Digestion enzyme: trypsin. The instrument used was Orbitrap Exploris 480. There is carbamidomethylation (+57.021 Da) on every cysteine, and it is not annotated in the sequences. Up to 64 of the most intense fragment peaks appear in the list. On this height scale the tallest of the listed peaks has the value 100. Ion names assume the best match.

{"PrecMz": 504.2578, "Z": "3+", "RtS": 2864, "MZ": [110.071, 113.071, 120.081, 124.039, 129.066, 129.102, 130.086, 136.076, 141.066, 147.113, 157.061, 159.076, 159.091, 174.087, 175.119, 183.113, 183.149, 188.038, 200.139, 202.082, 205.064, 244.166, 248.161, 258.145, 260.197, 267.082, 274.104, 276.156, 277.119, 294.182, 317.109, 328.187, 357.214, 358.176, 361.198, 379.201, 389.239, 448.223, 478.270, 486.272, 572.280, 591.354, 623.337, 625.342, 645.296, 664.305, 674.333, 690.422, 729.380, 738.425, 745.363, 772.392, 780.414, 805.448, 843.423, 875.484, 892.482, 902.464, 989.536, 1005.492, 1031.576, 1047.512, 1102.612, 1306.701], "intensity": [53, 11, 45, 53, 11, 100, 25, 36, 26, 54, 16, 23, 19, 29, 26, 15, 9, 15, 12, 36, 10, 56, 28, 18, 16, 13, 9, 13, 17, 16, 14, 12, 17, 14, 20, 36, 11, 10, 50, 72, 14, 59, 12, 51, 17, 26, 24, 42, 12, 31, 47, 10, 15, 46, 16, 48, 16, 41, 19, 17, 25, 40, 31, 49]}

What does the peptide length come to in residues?
Its length is 15 residues.

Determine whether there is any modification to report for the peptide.
Yes. To be listed: oxidation on M2.

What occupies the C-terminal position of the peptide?
Lysine (K)

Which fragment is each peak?
110.071 → imm H
120.081 → imm F
129.102 → y1-18
130.086 → y1-17
141.066 → b2-64
147.113 → y1
205.064 → b2
260.197 → y2
357.214 → y3-17
572.280 → b7-64
625.342 → y6
738.425 → y7
875.484 → y8
1031.576 → y10
1102.612 → y11
1306.701 → y13

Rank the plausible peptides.
GM[+15.9949]GFAGVHIGGHNIK, very high, 99%

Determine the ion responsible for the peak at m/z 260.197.
Ion: y2. m/z: 260.197. Corresponds to the last 2 residues (IK), charge 1+.

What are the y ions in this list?
y1, y2, y6, y7, y8, y10, y11 and y13.